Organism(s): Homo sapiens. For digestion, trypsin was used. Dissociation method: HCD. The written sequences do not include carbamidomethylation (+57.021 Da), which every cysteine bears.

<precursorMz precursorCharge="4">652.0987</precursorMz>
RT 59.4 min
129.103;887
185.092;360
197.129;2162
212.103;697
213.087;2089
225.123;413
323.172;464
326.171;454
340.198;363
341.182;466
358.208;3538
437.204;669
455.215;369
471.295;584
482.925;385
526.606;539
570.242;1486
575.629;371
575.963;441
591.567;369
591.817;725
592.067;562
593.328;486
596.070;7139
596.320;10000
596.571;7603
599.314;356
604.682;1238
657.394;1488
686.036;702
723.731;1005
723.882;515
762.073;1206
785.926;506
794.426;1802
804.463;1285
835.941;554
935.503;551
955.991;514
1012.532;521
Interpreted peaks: 358.208 (y3 +PNK), 471.295 (y4 +I), 657.394 (y6 +SV), 804.463 (y7 +F), 935.503 (y8 +M), 593.328 (y10++ +LH), 785.926 (y13++ +KQE), 604.682 (y15+++ +LK), 686.036 (y17+++ +ED), 723.731 (y18+++ +L), 762.073 (y19+++ +D), 794.426 (y20+++ +P), 596.070 (y20++++), 225.123 (b2 +(-17.03)-QL), 437.204 (b4 +PD), 835.941 (b14++), 129.103 (y1-H2O), 340.198 (y3-H2O), 341.182 (y3-NH3), 197.129 (a2), 326.171 (int LPD), 455.215 (int PDLE), 570.242 (int PDLED), 596.320 (y20++++ M+1), 596.571 (y20++++ M+2)
Leading candidate: (-17.03)-QLPDLEDLKKQELHMFSVIPNK, probability 99%
Calculated monoisotopic mass: 2604.3622 Da; Mass error: +1.4 ppm; Share of listed intensity explained: 84%; Backbone bonds with an ion: 12 of 21; Taxon: Homo sapiens; Precursor neutral mass: 2604.366 Da